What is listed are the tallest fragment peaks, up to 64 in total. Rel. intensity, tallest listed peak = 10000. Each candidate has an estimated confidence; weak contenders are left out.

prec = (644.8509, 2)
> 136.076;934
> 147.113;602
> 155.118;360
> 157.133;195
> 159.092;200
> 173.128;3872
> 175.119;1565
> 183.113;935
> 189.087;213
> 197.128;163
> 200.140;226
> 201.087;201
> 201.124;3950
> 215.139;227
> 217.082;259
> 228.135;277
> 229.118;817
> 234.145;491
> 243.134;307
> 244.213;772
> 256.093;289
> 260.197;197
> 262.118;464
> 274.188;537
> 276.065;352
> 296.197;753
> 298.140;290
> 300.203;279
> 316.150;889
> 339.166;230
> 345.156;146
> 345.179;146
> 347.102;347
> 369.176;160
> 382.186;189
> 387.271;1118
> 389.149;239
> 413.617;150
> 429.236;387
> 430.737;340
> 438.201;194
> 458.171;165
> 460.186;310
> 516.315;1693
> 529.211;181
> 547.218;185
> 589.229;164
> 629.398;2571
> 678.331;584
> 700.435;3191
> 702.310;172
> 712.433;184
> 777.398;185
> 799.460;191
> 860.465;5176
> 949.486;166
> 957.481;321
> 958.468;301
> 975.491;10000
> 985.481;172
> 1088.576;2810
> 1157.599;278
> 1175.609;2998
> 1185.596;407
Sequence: LSIDC[Carbamidomethyl]ALELVR
Estimated probability: 99%
Alternatives: none close
PTMs: carbamidomethylation on C5
Monoisotopic mass: 1287.6857 Da
Mass error: +1.2 ppm
Bonds covered: 10 of 10
Species: Entamoeba histolytica
Neutral mass: 1287.687 Da
Order taken from the database: none
Marked peaks:
173.13	a2
175.12	y1
183.11	b2-H2O
201.12	b2
215.14	LE-CO internal
229.12	ID internal
243.13	LE internal
274.19	y2
276.07	DC[Carbamidomethyl] internal
296.20	b3-H2O
298.14	SID-H2O internal
316.15	SID internal
345.16	C[Carbamidomethyl]AL internal
347.10	DC[Carbamidomethyl]A internal
387.27	y3
389.15	IDC[Carbamidomethyl] internal
429.24	b4
430.74	y7(2+)
460.19	IDC[Carbamidomethyl]A internal
516.32	y4
629.40	y5
700.44	y6
860.47	y7
957.48	y8-H2O
958.47	y8-NH3
975.49	y8
1088.58	y9
1157.60	y10-H2O
1175.61	y10

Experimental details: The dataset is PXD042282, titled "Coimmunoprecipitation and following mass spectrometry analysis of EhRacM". Material from Entamoeba histolytica HM-1:IMSS was analysed. Sample conditions: strain: HM-1:IMSS; material: trophozoites; genotype: HA-EhRacM overexpression; treatment: DSP crosslinking; medium: BIS medium; extract: anti-HA co-immunoprecipitation eluate. Digestion: trypsin. Instrument used: Orbitrap Fusion Lumos.